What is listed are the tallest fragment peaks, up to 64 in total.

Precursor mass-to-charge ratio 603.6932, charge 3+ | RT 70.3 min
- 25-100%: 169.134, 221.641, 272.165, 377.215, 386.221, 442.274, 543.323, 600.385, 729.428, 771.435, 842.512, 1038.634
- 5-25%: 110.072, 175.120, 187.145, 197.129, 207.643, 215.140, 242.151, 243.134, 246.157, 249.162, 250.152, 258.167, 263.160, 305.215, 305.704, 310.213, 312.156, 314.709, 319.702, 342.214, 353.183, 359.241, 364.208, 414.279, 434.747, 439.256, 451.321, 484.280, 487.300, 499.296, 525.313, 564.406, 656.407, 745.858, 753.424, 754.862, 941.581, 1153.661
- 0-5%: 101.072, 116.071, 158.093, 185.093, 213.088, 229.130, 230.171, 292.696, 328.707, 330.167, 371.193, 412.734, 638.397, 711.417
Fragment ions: [(386.221, "b4++"), (842.512, "y7"), (1038.634, "y9"), (771.435, "b4"), (442.274, "b1"), (729.428, "y6"), (169.134, "int. PV-CO"), (600.385, "y5"), (272.165, "b2++"), (221.641, "b1++"), (377.215, "b4-H2O++"), (543.323, "b2"), (175.120, "y1"), (941.581, "y8"), (263.160, "b2-H2O++"), (197.129, "int. PV"), (414.279, "a1"), (434.747, "b5++"), (487.300, "y4"), (525.313, "b2-H2O"), (215.140, "int. TL"), (243.134, "int. LE"), (484.280, "b6++"), (656.407, "b3"), (242.151, "int. LQ"), (305.215, "cleaved tag"), (1153.661, "y10"), (187.145, "int. TL-CO"), (359.241, "y3"), (110.072, "imm(H)"), (310.213, "int. PVL"), (439.256, "int. PVLE"), (246.157, "y2"), (753.424, "b4-H2O"), (312.156, "int. DPV"), (319.702, "b3-H2O++"), (353.183, "int. ELQ-H2O"), (342.214, "y3-NH3"), (371.193, "int. ELQ"), (185.093, "int. DP-CO"), (711.417, "y6-H2O"), (213.088, "int. DP"), (330.167, "int. TLD"), (229.130, "y2-NH3"), (328.707, "b3++"), (638.397, "b3-H2O"), (158.093, "y1-NH3"), (101.072, "imm(Q)")]
Candidates, best first:
1) (+304.21)-HTLDPVLELQLAR (confidence 0.99)
Elemental formula: C75[13C]7H138N20[15N]2O23
Calculated monoisotopic mass: 1808.0481 Da
Mass error: +5.4 ppm
Intensity explained: 86%
Source protein: Vacuolar protein sorting 13D (Vps13d, B1ART2)
Location: 2632-2644
Measured neutral mass: 1808.058 Da
Order not shown by the fragments: none

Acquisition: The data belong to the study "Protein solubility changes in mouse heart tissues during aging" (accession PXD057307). organism=Mus musculus. Digestion: trypsin. Acquisition: HCD on Q Exactive HF.